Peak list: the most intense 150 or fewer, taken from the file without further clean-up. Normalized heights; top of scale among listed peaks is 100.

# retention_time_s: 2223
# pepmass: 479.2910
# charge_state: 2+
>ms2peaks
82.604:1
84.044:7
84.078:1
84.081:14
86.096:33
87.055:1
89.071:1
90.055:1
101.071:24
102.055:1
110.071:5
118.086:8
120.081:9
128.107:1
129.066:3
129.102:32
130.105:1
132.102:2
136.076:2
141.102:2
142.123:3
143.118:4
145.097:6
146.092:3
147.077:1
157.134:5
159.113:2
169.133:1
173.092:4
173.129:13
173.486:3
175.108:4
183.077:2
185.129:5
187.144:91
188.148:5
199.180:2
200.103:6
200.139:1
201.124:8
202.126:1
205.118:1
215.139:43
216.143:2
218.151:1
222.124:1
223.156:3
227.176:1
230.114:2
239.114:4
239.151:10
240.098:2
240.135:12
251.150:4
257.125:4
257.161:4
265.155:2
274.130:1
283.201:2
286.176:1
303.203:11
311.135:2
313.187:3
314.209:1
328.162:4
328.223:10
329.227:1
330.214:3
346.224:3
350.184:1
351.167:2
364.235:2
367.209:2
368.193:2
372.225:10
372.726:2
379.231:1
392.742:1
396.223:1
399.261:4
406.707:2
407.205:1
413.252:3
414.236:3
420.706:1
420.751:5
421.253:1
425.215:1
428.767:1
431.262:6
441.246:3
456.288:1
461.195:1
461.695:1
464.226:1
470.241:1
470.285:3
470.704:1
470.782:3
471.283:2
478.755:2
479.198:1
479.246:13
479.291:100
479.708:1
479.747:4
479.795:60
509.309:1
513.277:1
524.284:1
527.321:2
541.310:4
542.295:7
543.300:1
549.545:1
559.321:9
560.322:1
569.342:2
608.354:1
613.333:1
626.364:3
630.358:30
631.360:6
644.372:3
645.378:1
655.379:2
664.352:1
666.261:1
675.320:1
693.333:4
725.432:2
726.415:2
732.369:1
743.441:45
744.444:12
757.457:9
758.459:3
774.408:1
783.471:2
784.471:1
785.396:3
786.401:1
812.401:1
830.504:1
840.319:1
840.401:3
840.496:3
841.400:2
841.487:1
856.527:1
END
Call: TLLAQQKGV
Reliability: 99%
Could also be: none close
Molecular formula: C42H76N12O13
Bond coverage: 8 of 8
From protein: Long-chain-fatty-acid--CoA ligase 4 (ACSL4, O60488)
Location: 624-632
Species: Homo sapiens
Observed mass: 956.567 Da
Peak assignments:
precursor++: 479.291
a2: 187.144
precursor++ iso1: 479.795
y7: 743.441
b2: 215.139
immonium L/I: 86.096
y6: 630.358
immonium Q: 101.071
immonium K-NH3: 84.081
y7 iso1: 744.444
y3: 303.203
y7++: 372.225
b3: 328.223
y5: 559.321
y1: 118.086
y5-NH3: 542.295
immonium Q-NH3: 84.044
y4: 431.262
y6 iso1: 631.360
int AQ: 200.103
b8++: 420.751
a2 iso1: 188.148
int LA-CO: 157.134
int LA: 185.129
int QQ: 257.125
y2: 175.108
b4: 399.261
int AQQ: 328.162
int QK: 257.161
int LAQ: 313.187
precursor-NH3++: 470.782
b8: 840.496
int LAQQ: 441.246
y4-H2O: 413.252
precursor-H2O++: 470.285
y4-NH3: 414.236
b7: 783.471
y7-NH3: 726.415
y7++ iso1: 372.726
b6: 655.379
b2 iso1: 216.143
int LL-CO: 199.180
b5: 527.321
precursor-NH3++ iso1: 471.283
int LL: 227.176
b8++ iso1: 421.253
y5 iso1: 560.322
y8: 856.527
y6-NH3: 613.333
b3 iso1: 329.227
y5-NH3 iso1: 543.300
b5-H2O: 509.309
b7 iso1: 784.471
y3-NH3: 286.176
y8++: 428.767

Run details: Species: Homo sapiens. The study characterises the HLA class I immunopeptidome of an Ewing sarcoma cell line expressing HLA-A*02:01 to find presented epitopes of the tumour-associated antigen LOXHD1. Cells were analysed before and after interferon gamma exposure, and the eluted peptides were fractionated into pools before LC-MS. Conditions of this sample: run type: fraction series; strain: SK-N-MC expressing HLA-A*02:01; material: cells; health: Ewing sarcoma; treatment: interferon gamma; dose: 100 IU/mL; time: 24 h; extract: HLA class I peptides (bb7.2 immunoprecipitation); fraction: 4. No protease digestion was performed before the peptides were measured. How were the spectra acquired? On Orbitrap Fusion, using HCD.